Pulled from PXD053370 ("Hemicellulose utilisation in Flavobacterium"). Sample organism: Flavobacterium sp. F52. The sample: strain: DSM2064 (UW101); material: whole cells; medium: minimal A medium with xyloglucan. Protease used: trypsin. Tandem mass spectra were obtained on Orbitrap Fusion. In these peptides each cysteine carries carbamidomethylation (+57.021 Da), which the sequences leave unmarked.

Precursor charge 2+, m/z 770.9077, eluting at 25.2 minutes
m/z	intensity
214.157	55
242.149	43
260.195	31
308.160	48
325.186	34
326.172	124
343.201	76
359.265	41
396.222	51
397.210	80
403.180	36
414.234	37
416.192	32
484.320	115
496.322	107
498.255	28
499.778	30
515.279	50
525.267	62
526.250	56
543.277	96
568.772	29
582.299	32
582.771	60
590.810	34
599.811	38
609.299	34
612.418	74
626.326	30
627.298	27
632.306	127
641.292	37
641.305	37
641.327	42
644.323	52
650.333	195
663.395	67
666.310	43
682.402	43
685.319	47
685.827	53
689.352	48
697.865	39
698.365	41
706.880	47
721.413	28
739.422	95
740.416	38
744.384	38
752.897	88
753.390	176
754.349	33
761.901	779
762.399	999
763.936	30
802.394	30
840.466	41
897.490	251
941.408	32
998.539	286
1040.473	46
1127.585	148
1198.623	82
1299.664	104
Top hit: QLTAETGTGWHVIK
Confidence: 99%
Formula: C69H109N19O21 | Theoretical neutral mass: 1539.8045 Da | Share of listed intensity explained: 80% | Cleavages seen: 13 of 13 | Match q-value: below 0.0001 | From protein: Succinate--CoA ligase [ADP-forming] subunit beta (sucC, A0AAC9CYZ6) | Residues: 67-80 | Stretches of unproven order: none
Marked peaks: 260.195 y2, 359.265 y3, 496.322 y4, 682.402 y5, 739.422 y6, 840.466 y7, 897.490 y8, 998.539 y9, 499.778 y9 2+, 1127.585 y10, 1198.623 y11, 599.811 y11 2+, 1299.664 y12, 650.333 y12 2+, 706.880 y13 2+, 242.149 b2, 343.201 b3, 414.234 b4, 543.277 b5, 644.323 b6, 802.394 b8, 641.305 b12 2+, 697.865 b13 2+, 590.810 y11-H2O 2+, 641.327 y12-H2O 2+, 698.365 y13-NH3 2+, 325.186 b3-H2O, 326.172 b3-NH3, 396.222 b4-H2O, 397.210 b4-NH3, 525.267 b5-H2O, 526.250 b5-NH3, 627.298 b6-NH3, 582.771 b11-H2O 2+, 632.306 b12-H2O 2+, 689.352 b13-NH3 2+, 214.157 a2, 515.279 a5, 761.901 p-H2O 2+, 762.399 p-NH3 2+, 403.180 int TAET